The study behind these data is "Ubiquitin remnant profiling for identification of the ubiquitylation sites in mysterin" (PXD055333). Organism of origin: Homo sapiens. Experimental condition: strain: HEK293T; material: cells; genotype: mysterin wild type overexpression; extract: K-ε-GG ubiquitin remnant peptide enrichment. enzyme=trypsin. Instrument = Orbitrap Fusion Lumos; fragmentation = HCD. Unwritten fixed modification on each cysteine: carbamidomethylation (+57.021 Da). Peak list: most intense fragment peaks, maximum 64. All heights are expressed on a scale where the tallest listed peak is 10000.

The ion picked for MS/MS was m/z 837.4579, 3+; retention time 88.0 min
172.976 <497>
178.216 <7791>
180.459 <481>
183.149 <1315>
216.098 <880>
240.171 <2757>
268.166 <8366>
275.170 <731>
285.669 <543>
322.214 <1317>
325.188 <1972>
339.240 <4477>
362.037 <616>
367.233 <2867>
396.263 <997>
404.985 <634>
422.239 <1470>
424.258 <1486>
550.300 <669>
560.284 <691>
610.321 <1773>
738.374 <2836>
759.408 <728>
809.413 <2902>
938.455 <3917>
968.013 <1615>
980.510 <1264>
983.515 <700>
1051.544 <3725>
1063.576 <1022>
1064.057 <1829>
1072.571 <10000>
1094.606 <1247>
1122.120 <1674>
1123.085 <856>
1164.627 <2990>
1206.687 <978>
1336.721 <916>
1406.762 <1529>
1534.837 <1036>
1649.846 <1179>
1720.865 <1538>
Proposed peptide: GPIVPLNVADQK[+114.0429]LLEASTQFQK [0.99]
Formula: C112H184N30O35 | Calculated mass: 2509.3540 Da | Intensity explained: 71% | Bonds covered: 14 of 21 | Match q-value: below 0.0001 | Protein: Solute carrier family 12 member 2 (SLC12A2, P55011) | Protein positions: 996-1017 | Species: Homo sapiens | Precursor neutral mass: 2509.352 Da
Peak annotations:
- y18 2+, 1072.571
- b3, 268.166
- a4, 339.240
- y8, 938.455
- y9, 1051.544
- y10, 1164.627
- y7, 809.413
- b4, 367.233
- y6, 738.374
- a3, 240.171
- PLN internal, 325.188
- y18-NH3 2+, 1064.057
- PLNVAD internal, 610.321
- y14, 1720.865
- y11, 1406.762
- VPLN internal, 424.258
- y3, 422.239
- y13, 1649.846
- y12, 1534.837
- y18-H2O 2+, 1063.576
- y2, 275.170
- y12-NH3 2+, 759.408
- y4, 550.300